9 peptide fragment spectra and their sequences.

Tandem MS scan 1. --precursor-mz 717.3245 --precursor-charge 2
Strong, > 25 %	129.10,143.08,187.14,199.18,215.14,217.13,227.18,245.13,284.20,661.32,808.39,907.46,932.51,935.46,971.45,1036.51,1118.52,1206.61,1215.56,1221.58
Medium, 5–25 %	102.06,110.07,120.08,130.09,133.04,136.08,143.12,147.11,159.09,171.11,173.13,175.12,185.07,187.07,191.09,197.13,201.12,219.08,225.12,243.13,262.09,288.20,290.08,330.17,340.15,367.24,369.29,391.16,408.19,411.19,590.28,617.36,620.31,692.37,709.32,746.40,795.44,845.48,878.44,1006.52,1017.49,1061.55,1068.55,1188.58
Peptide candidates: {"SMPFYFAGEQEK": "99%"}
Matched intensity: 30%
Measured neutral mass: 1432.634 Da
Interpreted peaks: y1 = 147.11, y5 = 590.28, y6 = 661.32, y7 = 808.39, y8 = 971.45, y9 = 1118.52, y10 = 1215.56, b2 = 219.08, y1-H2O = 129.10, y1-NH3 = 130.09, a2 = 191.09, internal PFY = 408.19, imm(E) = 102.06, imm(F) = 120.08, imm(Y) = 136.08

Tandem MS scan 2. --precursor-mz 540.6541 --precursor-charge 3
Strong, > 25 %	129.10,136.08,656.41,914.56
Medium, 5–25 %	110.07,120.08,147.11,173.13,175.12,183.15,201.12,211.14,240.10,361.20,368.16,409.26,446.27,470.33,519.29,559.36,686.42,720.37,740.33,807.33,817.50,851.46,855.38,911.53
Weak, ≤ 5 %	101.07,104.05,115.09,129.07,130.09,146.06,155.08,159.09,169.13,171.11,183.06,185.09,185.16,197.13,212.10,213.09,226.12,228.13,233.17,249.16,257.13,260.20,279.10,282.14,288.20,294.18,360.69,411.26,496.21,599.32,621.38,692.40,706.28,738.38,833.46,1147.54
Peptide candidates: {"GSKPPSPSLLPLASLR": "90%"}
Matched intensity: 32%
Measured neutral mass: 1618.940 Da
Interpreted peaks: y1 = 175.12, y2 = 288.20, y4 = 446.27, y5 = 559.36, y6 = 656.41, b8 = 738.38, b9 = 851.46, b8-H2O = 720.37, b8-H2O(2+) = 360.69, b9-H2O = 833.46, internal PPS = 282.14

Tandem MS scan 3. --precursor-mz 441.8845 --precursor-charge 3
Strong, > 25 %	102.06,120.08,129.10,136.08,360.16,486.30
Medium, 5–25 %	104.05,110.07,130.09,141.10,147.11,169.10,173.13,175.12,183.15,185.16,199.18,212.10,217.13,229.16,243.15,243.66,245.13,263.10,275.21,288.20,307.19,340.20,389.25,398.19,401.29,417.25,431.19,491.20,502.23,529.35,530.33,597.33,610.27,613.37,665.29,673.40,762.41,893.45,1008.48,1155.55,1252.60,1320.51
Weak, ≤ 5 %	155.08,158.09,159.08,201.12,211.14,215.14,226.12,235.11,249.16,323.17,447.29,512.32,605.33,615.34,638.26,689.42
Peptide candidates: {"APFDMFEPNKK": "99%"}
Matched intensity: 63%
Measured neutral mass: 1322.632 Da
Interpreted peaks: y1 = 147.11, y2 = 275.21, y3 = 389.25, y4 = 486.30, y4(2+) = 243.66, y5 = 615.34, y6 = 762.41, y7 = 893.45, y8 = 1008.48, y9 = 1155.55, y10 = 1252.60, b2 = 169.10, b4 = 431.19, y1-H2O = 129.10, y1-NH3 = 130.09, y5-H2O = 597.33, a2 = 141.10, internal PN = 212.10, internal PF-CO = 217.13, internal FD-CO = 235.11, internal NK = 243.15, internal PF = 245.13, internal FD = 263.10, internal PNK = 340.20, internal PFD = 360.16, internal PFDM = 491.20, internal PFDMF = 638.26, imm(E) = 102.06, imm(M) = 104.05, imm(F) = 120.08

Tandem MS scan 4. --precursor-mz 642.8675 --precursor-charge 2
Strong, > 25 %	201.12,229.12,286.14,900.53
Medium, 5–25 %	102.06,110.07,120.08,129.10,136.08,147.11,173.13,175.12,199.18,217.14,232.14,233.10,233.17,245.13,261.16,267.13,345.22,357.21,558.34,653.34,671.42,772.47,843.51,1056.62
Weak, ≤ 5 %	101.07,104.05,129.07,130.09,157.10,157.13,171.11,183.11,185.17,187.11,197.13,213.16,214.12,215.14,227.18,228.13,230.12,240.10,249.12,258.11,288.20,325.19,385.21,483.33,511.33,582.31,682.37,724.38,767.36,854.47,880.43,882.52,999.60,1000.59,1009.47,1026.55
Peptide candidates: {"DLGVGATINVLGR": "99%"}
Matched intensity: 68%
Measured neutral mass: 1283.720 Da
Interpreted peaks: y1 = 175.12, y2 = 232.14, y3 = 345.22, y5 = 558.34, y6 = 671.42, y7 = 772.47, y8 = 843.51, y9 = 900.53, y10 = 999.60, y11 = 1056.62, b2 = 229.12, b3 = 286.14, b4 = 385.21, y9-H2O = 882.52, a2 = 201.12, a4 = 357.21, internal GA-CO = 101.07, internal GA = 129.07, internal GV-CO = 129.10, internal GV = 157.10, internal LG = 171.11, internal VL-CO = 185.17, internal TI-H2O = 197.13, internal VL = 213.16, internal NV = 214.12, internal TI = 215.14, internal IN = 228.13, internal GAT = 230.12

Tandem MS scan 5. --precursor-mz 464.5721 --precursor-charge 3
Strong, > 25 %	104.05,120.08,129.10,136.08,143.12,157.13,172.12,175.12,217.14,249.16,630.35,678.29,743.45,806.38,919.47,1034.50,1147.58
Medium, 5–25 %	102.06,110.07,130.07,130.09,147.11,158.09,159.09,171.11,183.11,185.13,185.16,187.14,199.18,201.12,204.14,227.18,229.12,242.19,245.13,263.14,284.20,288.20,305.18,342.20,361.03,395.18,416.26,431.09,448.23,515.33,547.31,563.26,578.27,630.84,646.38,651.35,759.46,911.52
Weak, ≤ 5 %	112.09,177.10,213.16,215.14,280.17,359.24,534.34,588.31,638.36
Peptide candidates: {"MIIDLKDDC(cam)LR": "99%"}
Matched intensity: 48%
Measured neutral mass: 1390.694 Da
Interpreted peaks: y1 = 175.12, y2 = 288.20, y3 = 448.23, y4 = 563.26, y5 = 678.29, y6 = 806.38, y7 = 919.47, y8 = 1034.50, y9 = 1147.58, y10(2+) = 630.84, b2 = 245.13, y1-NH3 = 158.09, y6-NH3(2+) = 395.18, a2 = 217.14, internal II-CO = 199.18, internal ID-CO = 201.12, internal II = 227.18, internal ID = 229.12, internal LK = 242.19, internal IID = 342.20, imm(M) = 104.05, imm(R-NH3) = 112.09

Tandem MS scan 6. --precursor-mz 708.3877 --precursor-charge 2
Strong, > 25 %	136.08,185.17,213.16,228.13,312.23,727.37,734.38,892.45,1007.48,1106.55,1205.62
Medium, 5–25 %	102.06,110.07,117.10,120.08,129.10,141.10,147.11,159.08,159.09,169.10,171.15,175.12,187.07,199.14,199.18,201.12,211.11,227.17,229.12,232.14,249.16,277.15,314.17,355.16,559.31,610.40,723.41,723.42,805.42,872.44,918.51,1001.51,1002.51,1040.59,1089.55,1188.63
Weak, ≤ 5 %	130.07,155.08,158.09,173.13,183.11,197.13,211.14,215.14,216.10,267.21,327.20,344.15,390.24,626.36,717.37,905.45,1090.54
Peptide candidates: {"IVISVSSGNNRGGR": "90%"}
Matched intensity: 19%
Measured neutral mass: 1414.761 Da
Interpreted peaks: y1 = 175.12, y2 = 232.14, y11 = 1090.54, b2 = 213.16, y1-NH3 = 158.09, a2 = 185.17

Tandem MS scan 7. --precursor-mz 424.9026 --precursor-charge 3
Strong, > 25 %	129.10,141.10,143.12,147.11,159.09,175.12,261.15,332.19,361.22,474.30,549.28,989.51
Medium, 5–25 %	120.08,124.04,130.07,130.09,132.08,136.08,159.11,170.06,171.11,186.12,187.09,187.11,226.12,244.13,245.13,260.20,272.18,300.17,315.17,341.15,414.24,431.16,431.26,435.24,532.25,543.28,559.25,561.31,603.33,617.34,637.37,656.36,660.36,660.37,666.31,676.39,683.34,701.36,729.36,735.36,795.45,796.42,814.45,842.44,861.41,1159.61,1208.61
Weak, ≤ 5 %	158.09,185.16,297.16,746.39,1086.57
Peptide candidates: {"LGLKDEWVANK": "99%"}
Matched intensity: 49%
Measured neutral mass: 1271.686 Da
Interpreted peaks: y1 = 147.11, y2 = 261.15, y3 = 332.19, y4 = 431.26, y5 = 617.34, y6 = 746.39, y7 = 861.41, y8 = 989.51, y10 = 1159.61, b2 = 171.11, b6 = 656.36, b7 = 842.44, y1-H2O = 129.10, y1-NH3 = 130.09, y2-NH3 = 244.13, y3-NH3 = 315.17, y4-NH3 = 414.24, y6-NH3 = 729.36, a2 = 143.12, a7 = 814.45, internal DEW = 431.16, internal KDEW = 559.25, imm(W) = 159.09

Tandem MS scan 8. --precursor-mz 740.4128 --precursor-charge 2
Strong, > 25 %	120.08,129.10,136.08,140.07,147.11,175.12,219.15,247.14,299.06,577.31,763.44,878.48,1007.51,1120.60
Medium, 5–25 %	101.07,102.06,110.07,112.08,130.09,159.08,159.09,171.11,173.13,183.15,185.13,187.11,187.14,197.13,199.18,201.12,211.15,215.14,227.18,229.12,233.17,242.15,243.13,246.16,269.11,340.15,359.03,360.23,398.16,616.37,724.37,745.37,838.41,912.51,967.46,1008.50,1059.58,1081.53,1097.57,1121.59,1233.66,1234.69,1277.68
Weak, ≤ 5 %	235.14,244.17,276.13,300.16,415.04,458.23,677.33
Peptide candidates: {"VFILEDFGTVLAR": "99%"}
Matched intensity: 52%
Measured neutral mass: 1478.811 Da
Interpreted peaks: y1 = 175.12, y2 = 246.16, y6 = 616.37, y7 = 763.44, y8 = 878.48, y9 = 1007.51, y10 = 1120.60, y11 = 1233.66, b2 = 247.14, b3 = 360.23, b10 = 1121.59, b11 = 1234.69, a2 = 219.15, internal GT = 159.08, internal TV-CO = 173.13, internal LA = 185.13, internal IL-CO = 199.18, internal TV = 201.12, internal LE-CO = 215.14, internal IL = 227.18, internal LE = 243.13, imm(E) = 102.06, imm(F) = 120.08

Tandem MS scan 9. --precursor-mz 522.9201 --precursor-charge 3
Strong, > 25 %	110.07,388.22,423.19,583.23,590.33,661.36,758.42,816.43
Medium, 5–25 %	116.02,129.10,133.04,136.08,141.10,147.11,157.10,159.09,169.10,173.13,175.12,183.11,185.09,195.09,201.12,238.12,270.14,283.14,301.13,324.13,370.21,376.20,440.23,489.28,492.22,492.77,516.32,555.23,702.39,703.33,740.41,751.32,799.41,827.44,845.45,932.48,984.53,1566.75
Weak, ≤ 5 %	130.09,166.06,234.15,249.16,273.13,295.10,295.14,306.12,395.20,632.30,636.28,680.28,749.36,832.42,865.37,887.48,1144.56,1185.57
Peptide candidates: {"HGEVC(cam)PANWKPGSK": "99%"}
Matched intensity: 48%
Measured neutral mass: 1565.738 Da
Interpreted peaks: y1 = 147.11, y2 = 234.15, y4 = 388.22, y5 = 516.32, y6 = 702.39, y7 = 816.43, y8 = 887.48, y9 = 984.53, y9(2+) = 492.77, y10 = 1144.56, b2 = 195.09, b3 = 324.13, b5 = 583.23, b6 = 680.28, b7 = 751.32, b8 = 865.37, y1-H2O = 129.10, y1-NH3 = 130.09, y4-H2O = 370.21, y7-NH3 = 799.41, b3-H2O = 306.12, a5 = 555.23, precursor = 1566.75, internal PA-CO = 141.10, internal PA = 169.10, internal NW-CO = 273.13, internal PAN = 283.14, internal NW = 301.13, imm(H) = 110.07, imm(C(cam)) = 133.04, imm(W) = 159.09

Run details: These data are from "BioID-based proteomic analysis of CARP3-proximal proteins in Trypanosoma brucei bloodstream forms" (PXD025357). Sample organism: Trypanosoma brucei. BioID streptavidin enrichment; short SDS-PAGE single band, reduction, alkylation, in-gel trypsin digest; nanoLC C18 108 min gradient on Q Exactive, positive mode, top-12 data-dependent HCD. For digestion, trypsin was used. Data acquired on Q Exactive. Where isotope peaks gave a fragment's charge, it was converted to its singly charged m/z.